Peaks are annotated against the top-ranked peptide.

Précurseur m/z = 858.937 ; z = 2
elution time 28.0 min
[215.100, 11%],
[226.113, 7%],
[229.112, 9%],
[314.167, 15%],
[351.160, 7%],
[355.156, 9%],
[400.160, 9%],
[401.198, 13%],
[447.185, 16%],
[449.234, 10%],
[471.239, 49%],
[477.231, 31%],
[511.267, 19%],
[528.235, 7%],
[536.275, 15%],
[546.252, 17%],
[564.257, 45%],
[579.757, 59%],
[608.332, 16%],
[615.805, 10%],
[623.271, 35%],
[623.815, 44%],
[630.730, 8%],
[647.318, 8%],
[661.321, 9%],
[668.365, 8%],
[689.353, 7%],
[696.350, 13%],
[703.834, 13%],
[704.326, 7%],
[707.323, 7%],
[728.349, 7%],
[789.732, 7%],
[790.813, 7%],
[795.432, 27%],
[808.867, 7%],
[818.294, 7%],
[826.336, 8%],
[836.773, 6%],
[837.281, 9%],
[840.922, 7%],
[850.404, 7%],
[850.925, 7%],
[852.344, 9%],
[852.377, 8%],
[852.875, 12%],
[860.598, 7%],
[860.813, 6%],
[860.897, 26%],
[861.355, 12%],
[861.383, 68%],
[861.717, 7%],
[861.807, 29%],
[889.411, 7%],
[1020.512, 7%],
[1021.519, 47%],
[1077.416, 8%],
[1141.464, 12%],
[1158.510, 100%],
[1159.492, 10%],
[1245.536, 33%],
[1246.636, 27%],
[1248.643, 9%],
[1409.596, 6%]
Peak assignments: no assignments
Call: no confident match
Neutral mass: 1715.859 Da

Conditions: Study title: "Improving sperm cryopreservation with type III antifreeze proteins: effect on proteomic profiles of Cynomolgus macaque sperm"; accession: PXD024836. Protease used: trypsin. Acquisition instrument: timsTOF Pro.